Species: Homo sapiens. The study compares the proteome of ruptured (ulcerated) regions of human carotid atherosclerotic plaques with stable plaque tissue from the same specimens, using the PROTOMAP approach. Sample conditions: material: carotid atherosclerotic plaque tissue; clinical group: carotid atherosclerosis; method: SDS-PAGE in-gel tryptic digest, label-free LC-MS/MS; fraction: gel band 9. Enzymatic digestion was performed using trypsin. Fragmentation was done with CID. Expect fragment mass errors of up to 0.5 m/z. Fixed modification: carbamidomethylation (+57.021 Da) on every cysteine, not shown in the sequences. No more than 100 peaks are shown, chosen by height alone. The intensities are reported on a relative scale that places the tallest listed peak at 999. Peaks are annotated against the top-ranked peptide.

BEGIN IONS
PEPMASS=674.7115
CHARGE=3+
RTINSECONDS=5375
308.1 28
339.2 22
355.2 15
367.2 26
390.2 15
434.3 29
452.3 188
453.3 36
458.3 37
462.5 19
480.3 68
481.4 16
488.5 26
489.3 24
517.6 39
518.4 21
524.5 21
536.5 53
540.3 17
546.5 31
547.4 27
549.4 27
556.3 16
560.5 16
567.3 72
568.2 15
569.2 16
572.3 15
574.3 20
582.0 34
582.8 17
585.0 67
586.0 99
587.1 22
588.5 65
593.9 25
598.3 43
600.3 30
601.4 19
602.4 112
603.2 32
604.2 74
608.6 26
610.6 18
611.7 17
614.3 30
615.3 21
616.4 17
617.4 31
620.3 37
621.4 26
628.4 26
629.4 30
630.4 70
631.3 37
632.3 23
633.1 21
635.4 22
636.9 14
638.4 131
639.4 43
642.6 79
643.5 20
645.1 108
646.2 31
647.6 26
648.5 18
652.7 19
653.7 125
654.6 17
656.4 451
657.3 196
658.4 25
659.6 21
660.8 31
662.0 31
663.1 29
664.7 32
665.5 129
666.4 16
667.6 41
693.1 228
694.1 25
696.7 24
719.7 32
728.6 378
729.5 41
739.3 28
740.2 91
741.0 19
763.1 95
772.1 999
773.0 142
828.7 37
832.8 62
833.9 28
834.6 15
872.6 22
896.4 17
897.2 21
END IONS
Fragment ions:
* 586.0 = y10²⁺
* 693.1 = y12²⁺ +TL
* 728.6 = y13²⁺ +A
* 772.1 = y14²⁺ +S
* 367.2 = b4
* 480.3 = b5 +I
* 567.3 = b6 +S
* 638.4 = b7 +A
* 739.3 = b8 +T
* 763.1 = y14-H2O²⁺
* 452.3 = a5
* 481.4 = b5 13C
* 568.2 = b6 13C
* 639.4 = b7 13C
Top candidate: (pyro)-QTGPISATLVM(ox)TRPIKGPR
Assignment confidence: 0.99
Modifications: cyclisation to pyroglutamate on the N-terminus and oxidation on M11 | Elemental formula: C88H152N26O26S | Calculated monoisotopic mass: 2021.1092 Da | Precursor mass error: +1.7 ppm | Share of listed intensity explained: 40% | Protein's organism: Homo sapiens | Measured neutral mass: 2021.113 Da | Residues the ladder does not order: Q1-P4, V10-R19